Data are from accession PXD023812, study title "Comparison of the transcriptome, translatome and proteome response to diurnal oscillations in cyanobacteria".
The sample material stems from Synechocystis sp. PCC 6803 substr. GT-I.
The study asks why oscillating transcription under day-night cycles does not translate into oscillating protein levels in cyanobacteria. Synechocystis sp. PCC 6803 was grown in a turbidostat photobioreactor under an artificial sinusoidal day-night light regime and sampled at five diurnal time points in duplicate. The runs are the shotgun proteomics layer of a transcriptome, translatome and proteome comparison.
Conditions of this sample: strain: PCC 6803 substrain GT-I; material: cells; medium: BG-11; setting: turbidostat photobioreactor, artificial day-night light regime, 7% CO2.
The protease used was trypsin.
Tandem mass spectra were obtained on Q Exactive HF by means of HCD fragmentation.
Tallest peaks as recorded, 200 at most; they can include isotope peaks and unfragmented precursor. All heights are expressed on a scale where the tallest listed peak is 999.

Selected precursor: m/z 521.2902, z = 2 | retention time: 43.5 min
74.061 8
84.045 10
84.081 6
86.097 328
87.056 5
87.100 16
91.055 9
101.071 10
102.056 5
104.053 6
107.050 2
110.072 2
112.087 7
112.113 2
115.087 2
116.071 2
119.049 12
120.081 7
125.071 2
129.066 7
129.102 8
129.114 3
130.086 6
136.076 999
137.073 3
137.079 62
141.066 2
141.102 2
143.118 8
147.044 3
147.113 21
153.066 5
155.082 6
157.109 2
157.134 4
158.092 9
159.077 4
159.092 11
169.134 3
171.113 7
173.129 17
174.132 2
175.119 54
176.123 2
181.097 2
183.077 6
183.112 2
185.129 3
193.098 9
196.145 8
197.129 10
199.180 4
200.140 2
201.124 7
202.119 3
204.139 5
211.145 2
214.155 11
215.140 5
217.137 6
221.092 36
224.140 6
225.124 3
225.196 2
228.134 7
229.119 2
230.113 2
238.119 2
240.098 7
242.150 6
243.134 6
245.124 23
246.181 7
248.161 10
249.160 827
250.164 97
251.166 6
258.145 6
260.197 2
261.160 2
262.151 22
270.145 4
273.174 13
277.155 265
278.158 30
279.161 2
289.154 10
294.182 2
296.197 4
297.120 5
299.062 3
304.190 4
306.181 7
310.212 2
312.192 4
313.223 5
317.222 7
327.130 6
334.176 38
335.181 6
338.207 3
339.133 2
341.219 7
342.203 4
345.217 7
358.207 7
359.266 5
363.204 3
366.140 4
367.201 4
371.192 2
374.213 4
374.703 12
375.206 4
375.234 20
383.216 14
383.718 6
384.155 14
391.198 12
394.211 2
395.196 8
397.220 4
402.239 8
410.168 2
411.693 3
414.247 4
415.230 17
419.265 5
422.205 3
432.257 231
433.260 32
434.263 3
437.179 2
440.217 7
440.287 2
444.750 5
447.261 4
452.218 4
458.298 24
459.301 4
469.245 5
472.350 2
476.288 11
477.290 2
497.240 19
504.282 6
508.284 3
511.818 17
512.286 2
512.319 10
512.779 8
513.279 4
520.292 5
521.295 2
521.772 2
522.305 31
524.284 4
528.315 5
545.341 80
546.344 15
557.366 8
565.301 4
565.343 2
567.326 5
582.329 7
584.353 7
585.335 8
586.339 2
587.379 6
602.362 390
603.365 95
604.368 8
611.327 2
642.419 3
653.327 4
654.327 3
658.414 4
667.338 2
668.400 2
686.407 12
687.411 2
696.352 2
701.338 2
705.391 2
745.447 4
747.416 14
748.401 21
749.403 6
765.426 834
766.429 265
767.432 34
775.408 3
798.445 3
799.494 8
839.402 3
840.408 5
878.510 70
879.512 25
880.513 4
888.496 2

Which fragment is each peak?
175.119: y1 +R
262.151: y2 +S
375.234: y3 +L
432.257: y4 +G
545.341: y5 +I
273.174: y5++
602.362: y6 +G
765.426: y7 +Y
383.216: y7++
878.510: y8 +L
277.155: b2 +YL
440.217: b3 +Y
497.240: b4 +G
157.109: y1-H2O
158.092: y1-NH3
245.124: y2-NH3
358.207: y3-NH3
414.247: y4-H2O
415.230: y4-NH3
528.315: y5-NH3
584.353: y6-H2O
585.335: y6-NH3
747.416: y7-H2O
748.401: y7-NH3
374.213: y7-H2O++
374.703: y7-NH3++
422.205: b3-H2O
249.160: a2
469.245: a4
512.286: precursor-H2O++
512.779: precursor-NH3++
143.118: GI-CO internal
171.113: GI internal
173.129: LS-CO internal
183.112: LS-H2O internal
193.098: YG-CO internal
201.124: LS internal
221.092: YG internal
228.134: GIG internal
258.145: GLS internal
334.176: LYG internal
341.219: GIGL internal
391.198: YGIG internal
447.261: LYGI internal
86.097: immonium L/I
112.087: immonium R-NH3
129.114: immonium R
136.076: immonium Y
87.100: immonium L/I isotope
137.079: immonium Y isotope
174.132: LS-CO internal isotope
176.123: y1 isotope
250.164: a2 isotope
251.166: a2 2nd isotope
278.158: b2 isotope
279.161: b2 2nd isotope
335.181: LYG internal isotope
375.206: y7-NH3++ isotope
383.718: y7++ isotope
433.260: y4 isotope
434.263: y4 2nd isotope
513.279: precursor-NH3++ isotope
546.344: y5 isotope
586.339: y6-NH3 isotope
603.365: y6 isotope
604.368: y6 2nd isotope
749.403: y7-NH3 isotope
766.429: y7 isotope
767.432: y7 2nd isotope
879.512: y8 isotope
880.513: y8 2nd isotope

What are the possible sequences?
YLYGIGLSR [0.99]

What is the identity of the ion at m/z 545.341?
The annotation at m/z 545.341 is y5, which stands for the last 5 residues (IGLSR), charge 1+.